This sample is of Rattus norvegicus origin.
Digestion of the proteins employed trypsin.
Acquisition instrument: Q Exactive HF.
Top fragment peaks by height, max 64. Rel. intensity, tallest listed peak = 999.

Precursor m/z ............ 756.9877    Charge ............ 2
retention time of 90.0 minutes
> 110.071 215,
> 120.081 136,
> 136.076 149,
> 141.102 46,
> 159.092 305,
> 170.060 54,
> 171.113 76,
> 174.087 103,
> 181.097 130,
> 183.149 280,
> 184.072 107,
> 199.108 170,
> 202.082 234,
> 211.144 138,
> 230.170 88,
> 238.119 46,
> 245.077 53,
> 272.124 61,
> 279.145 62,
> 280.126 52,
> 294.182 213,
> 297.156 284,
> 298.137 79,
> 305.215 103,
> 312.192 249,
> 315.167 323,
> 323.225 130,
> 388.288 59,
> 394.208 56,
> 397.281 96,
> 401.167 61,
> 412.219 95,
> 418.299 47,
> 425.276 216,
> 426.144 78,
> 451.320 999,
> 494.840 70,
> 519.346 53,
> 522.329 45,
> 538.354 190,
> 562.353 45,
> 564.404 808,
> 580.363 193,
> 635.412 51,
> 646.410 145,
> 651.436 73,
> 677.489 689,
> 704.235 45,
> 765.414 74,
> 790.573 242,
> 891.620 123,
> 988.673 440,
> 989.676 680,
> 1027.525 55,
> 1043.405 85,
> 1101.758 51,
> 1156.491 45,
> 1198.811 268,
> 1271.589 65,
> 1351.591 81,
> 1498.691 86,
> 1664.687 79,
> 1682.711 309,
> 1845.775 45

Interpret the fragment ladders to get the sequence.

The precursor m/z of 756.9877 at charge 2+ translates to a neutral mass of 1511.961 Da.

We read the y series from the C-terminus, starting from water plus a proton (19.018):
y1 451.320: +432.302 = K(+304.21)
y2 564.404: +113.084 = L/I
y3 677.489: +113.085 = L/I
y4 790.573: +113.084 = L/I
y5 891.620: +101.047 = T
y6 988.673: +97.053 = P
y7 1101.758: +113.085 = L/I
y8 1198.811: +97.053 = P
MH+ exceeds the last y ion by 314.16, corresponding to a mass that would fit Q + W

Start at 1.007 (a proton) and follow the b series from the N-terminus:
b2 202.082: +201.075 = a mass that would fit N + S
b3 315.167: +113.085 = L/I
b4 412.219: +97.052 = P

The steps fix (201.075 Da)LPLPTLLLK(+304.21), where a mass stands for residues that they leave open. Leu and Ile weigh the same, so both are written L.

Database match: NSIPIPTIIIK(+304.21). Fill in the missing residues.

NS weighs 201.075, for the gap of 201.075.
Calculated mass 1511.961 Da; observed 1511.961 Da.

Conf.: 99%
What each peak is: 451.32 (y1 +K(+304.21)); 564.40 (y2 +I); 677.49 (y3 +I); 790.57 (y4 +I); 891.62 (y5 +T); 988.67 (y6 +P); 494.84 (y6++); 1101.76 (y7 +I); 1198.81 (y8 +P); 202.08 (b2 +NS); 315.17 (b3 +I); 412.22 (b4 +P); 184.07 (b2-H2O); 297.16 (b3-H2O); 298.14 (b3-NH3); 394.21 (b4-H2O); 174.09 (a2); 171.11 (internal-PT-CO); 181.10 (internal-PT-H2O); 183.15 (internal-IP-CO); 199.11 (internal-PT); 211.14 (internal-IP); 294.18 (internal-IPT-H2O); 312.19 (internal-IPT); 425.28 (internal-IPTI); 522.33 (internal-PIPTI); 635.41 (internal-PIPTII); 305.22 (tag ion)